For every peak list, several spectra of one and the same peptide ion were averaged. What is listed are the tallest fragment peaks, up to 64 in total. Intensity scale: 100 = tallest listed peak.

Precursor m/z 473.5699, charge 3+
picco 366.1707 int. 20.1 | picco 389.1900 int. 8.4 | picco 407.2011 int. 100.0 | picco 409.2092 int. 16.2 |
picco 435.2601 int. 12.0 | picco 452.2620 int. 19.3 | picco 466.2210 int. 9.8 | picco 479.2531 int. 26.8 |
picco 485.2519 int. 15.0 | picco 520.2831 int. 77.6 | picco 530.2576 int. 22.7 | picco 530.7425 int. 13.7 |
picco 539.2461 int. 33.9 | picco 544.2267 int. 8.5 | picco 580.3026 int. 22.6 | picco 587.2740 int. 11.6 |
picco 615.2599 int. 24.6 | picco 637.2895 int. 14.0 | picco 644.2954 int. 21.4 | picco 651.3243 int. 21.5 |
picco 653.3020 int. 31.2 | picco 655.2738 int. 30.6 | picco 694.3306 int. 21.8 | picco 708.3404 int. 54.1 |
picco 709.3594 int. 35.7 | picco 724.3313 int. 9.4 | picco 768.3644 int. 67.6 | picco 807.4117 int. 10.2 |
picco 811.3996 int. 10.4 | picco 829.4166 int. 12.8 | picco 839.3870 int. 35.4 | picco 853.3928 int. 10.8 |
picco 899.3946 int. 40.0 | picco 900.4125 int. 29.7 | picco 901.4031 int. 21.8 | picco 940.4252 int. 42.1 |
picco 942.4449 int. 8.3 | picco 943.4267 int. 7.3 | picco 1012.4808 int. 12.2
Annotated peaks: 366.1707 = internal DLH, 389.1900 = y3-H2O, 407.2011 = y3, 479.2531 = b4, 520.2831 = y4, 530.7425 = y9-NH3²⁺, 539.2461 = y9²⁺, 580.3026 = b5, 587.2740 = y10-NH3²⁺, 644.2954 = y11-H2O²⁺, 651.3243 = y5, 653.3020 = y11²⁺, 708.3404 = y6, 768.3644 = b7, 839.3870 = y7, 899.3946 = b8, 900.4125 = b8 M+1, 901.4031 = b8 M+2, 940.4252 = y8, 1012.4808 = b9
Possible identities:
* LDLHTMGMIMTR (99%)
Calculated monoisotopic mass: 1417.6880 Da
Intensity explained: 70%
Residues the ladder does not order: D2-L3, M10-R12

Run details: The sample material stems from Zea mays. Fragmentation: CID.